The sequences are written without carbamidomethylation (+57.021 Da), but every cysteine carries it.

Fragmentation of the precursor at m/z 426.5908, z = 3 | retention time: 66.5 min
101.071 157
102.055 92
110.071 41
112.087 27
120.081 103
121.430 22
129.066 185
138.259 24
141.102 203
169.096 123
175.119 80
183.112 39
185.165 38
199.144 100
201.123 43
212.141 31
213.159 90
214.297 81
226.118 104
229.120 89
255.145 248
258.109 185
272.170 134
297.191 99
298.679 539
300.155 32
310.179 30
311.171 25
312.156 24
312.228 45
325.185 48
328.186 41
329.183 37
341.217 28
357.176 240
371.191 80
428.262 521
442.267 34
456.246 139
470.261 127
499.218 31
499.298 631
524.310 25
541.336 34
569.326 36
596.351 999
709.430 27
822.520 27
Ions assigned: 175.119 is y1, 272.170 is y2, 428.262 is y4, 499.298 is y5, 596.351 is y6, 298.679 is y6(2+), 709.430 is y7, 822.520 is y8, 129.066 is b2, 258.109 is b3, 357.176 is b4, 456.246 is b5, 569.326 is b6, 255.145 is y2-17, 101.071 is a2, 329.183 is a4, 541.336 is a6, 141.102 is internal-PA-28, 169.096 is internal-PA, 185.165 is internal-VL-28, 199.144 is internal-VV, 201.123 is internal-EV-28, 213.159 is internal-VL, 226.118 is internal-PAG, 229.120 is internal-EV, 300.155 is internal-AEV, 310.179 is internal-EVV-18, 312.228 is internal-VVL, 325.185 is internal-PAGV, 328.186 is internal-EVV, 102.055 is immonium E, 112.087 is immonium R-17
What it could be: {"GAEVVLIPAGVPR": 0.99}
Elemental formula: C58H100N16O16
Mass error: +0.2 ppm
Explained intensity: 87%
Backbone bonds with an ion: 10 of 12
From protein: Malate dehydrogenase (DPMN_015917, A0A9D4S426)
Taxon: Dreissena polymorpha
Precursor neutral mass: 1276.751 Da
Residues the ladder does not order: G1-A2, G10-V11

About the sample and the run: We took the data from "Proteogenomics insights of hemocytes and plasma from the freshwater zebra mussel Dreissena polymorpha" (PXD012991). The sample originates from Dreissena polymorpha. Digestion protease: trypsin. Measurements were performed with Q Exactive as the instrument.